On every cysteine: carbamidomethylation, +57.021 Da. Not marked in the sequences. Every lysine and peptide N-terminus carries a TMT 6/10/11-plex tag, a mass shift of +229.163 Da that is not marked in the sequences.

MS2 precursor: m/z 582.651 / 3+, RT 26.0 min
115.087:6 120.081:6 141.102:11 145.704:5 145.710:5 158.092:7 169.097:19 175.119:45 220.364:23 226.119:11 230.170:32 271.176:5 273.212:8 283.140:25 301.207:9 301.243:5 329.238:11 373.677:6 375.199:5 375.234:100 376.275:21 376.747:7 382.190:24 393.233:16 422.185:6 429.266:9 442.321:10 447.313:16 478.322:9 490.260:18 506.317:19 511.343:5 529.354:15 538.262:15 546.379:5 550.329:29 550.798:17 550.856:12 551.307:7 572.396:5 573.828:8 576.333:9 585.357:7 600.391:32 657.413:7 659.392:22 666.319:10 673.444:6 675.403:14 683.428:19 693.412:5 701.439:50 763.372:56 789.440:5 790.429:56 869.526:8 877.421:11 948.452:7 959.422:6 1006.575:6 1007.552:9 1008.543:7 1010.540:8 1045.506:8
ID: VISATPANPQYAER
Reliability: 99%
Other possibilities: none
Modifications: only the fixed ones; Residues whose order the peaks leave open: A12-E13
Fragment annotation: 175.119 (y1) | 375.199 (y3) | 538.262 (y4) | 666.319 (y5) | 763.372 (y6) | 382.190 (y6^2) | 877.421 (y7) | 948.452 (y8) | 1045.506 (y9) | 329.238 (b1) | 442.321 (b2) | 529.354 (b3) | 600.391 (b4) | 701.439 (b5) | 869.526 (b7) | 158.092 (y1-17) | 373.677 (y6-17^2) | 511.343 (b3-18) | 683.428 (b5-18) | 301.243 (a1) | 572.396 (a4) | 673.444 (a5) | 283.140 (int PAN) | 230.170 (cleaved tag)
Further peaks fit a co-eluting peptide: AQFVDSLR (2+, m/z 582.83): 375.234 (y3) | 429.266 (b2) | 490.260 (y4) | 576.333 (b3) | 675.403 (b4) | 790.429 (b5)

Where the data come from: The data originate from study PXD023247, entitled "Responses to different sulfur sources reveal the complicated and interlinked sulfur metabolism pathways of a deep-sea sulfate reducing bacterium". Source species: Oceanidesulfovibrio marinus. Sample conditions: run type: fraction series; strain: CS1; material: cells. The proteins had been digested by trypsin. Which instrument and fragmentation? Q Exactive Plus and HCD.